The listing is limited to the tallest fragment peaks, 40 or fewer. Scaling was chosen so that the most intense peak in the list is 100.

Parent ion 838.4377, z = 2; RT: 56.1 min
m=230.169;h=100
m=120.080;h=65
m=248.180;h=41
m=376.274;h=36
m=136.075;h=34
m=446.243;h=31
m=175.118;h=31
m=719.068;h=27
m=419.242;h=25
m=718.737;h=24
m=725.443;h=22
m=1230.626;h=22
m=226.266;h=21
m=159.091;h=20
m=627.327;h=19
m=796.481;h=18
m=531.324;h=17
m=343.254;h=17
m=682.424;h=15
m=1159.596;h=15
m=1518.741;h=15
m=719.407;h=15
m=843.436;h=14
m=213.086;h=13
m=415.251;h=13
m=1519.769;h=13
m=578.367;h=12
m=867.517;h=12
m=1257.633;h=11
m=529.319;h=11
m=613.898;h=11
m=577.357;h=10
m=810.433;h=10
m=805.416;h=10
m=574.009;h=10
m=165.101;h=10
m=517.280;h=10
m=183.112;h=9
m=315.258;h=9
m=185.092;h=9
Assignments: y1 at 175.118, y3 at 419.242, y10 at 1159.596, y11 at 1230.626, b2 at 446.243, b3 at 517.280, b7 at 843.436, b10 at 1257.633, immonium W at 159.091, whole tag at 230.169
Candidate peptides:
1. (+229.16)-TDAPASALWDIMR: highly likely, 90%
Mods: a TMT 6/10/11-plex tag on the N-terminus
Elemental formula: C71[13C]4H119N18[15N]O22S
Precursor mass error: +0.4 ppm
Species: Homo sapiens
Neutral mass: 1674.861 Da

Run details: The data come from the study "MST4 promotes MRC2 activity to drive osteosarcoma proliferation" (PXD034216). Species sampled: Homo sapiens. The sample: strain: SaOS-2; material: osteosarcoma cells; tmt mix: MST4 overexpression and empty vector control, three replicates each. Proteins were subjected to digestion with trypsin. MS2 spectra: HCD, acquired on Orbitrap Fusion.